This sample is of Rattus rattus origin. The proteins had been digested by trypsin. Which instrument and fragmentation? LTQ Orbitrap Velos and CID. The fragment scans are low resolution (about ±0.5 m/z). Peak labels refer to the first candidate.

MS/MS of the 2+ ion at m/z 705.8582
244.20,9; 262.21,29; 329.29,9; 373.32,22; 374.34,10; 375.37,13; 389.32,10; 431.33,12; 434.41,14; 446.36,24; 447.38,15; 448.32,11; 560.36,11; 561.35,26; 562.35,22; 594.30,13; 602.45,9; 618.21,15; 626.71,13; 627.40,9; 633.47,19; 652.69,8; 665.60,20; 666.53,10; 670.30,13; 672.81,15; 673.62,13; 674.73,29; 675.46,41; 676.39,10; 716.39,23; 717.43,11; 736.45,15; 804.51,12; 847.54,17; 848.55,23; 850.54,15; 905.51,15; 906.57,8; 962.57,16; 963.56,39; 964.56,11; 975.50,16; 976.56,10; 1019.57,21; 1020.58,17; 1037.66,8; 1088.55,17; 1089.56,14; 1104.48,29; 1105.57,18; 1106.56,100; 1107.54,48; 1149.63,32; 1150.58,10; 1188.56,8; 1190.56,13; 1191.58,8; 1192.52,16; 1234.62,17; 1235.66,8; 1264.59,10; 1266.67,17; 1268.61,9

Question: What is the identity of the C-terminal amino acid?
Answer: R (arginine).

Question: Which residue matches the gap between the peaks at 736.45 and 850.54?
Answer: gap=114.09; residue=asparagine (N); residue mass=114.04

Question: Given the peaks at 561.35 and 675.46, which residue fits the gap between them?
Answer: The distance between the peaks is 114.11, which fits the residue mass of asparagine (N), 114.04.

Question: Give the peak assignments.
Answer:
mz,ion
262.21,y2
448.32,y4
561.35,y5
675.46,y6
804.51,y7
905.51,y8
1019.57,y9
736.45,b4
850.54,b5
963.56,b6
1149.63,b8
244.20,y2-H2O
676.39,y6+i
906.57,y8+i
964.56,b6+i
1150.58,b8+i

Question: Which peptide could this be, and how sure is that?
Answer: (+304.21)-SNTENLGESR - 99%